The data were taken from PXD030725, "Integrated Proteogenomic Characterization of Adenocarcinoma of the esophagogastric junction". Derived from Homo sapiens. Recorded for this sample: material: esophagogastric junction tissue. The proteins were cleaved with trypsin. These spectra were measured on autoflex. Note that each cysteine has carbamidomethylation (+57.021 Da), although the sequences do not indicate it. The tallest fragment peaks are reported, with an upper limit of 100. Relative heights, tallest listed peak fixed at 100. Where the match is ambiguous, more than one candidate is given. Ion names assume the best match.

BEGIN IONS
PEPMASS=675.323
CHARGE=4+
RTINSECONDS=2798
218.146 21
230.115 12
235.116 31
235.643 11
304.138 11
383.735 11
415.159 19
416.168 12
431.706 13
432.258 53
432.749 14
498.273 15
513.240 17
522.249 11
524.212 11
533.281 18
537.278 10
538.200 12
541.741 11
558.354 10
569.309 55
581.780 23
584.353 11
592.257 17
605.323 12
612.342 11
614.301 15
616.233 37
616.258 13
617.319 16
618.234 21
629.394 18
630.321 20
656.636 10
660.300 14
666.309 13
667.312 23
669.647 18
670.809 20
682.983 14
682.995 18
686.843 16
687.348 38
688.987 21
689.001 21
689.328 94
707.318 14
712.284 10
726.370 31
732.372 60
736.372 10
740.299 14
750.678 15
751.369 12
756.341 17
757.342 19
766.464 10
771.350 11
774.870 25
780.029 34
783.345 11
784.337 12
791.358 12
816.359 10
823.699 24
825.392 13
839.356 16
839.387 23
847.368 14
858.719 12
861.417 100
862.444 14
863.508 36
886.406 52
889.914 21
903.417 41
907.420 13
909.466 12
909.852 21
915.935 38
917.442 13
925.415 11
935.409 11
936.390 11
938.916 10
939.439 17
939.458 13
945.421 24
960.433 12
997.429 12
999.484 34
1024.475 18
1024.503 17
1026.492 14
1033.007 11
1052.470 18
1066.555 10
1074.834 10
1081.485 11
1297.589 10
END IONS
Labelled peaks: 558.354 -> y6; 629.394 -> y7; 766.464 -> y8; 383.735 -> y8²⁺; 863.508 -> y9; 432.258 -> y9²⁺; 533.281 -> y11²⁺; 686.843 -> y13²⁺; 751.369 -> y14²⁺; 915.935 -> y17²⁺; 656.636 -> y18³⁺; 1033.007 -> y19²⁺; 689.001 -> y19³⁺; 756.341 -> y21³⁺; 780.029 -> y22³⁺; 823.699 -> y23³⁺; 230.115 -> b2; 907.420 -> y17-NH3²⁺; 1024.475 -> y19-NH3²⁺; 1081.485 -> y20-H2O²⁺; 415.159 -> b4-NH3; 616.233 -> b6-H2O; 909.852 -> b16-NH3²⁺; 670.809 -> precursor-H2O⁴⁺
Top candidate: QTMASDPHSLEEFCSDPHAVAGALK - fairly high
PTMs: only the fixed ones | Cleavages seen: 13 of 24 | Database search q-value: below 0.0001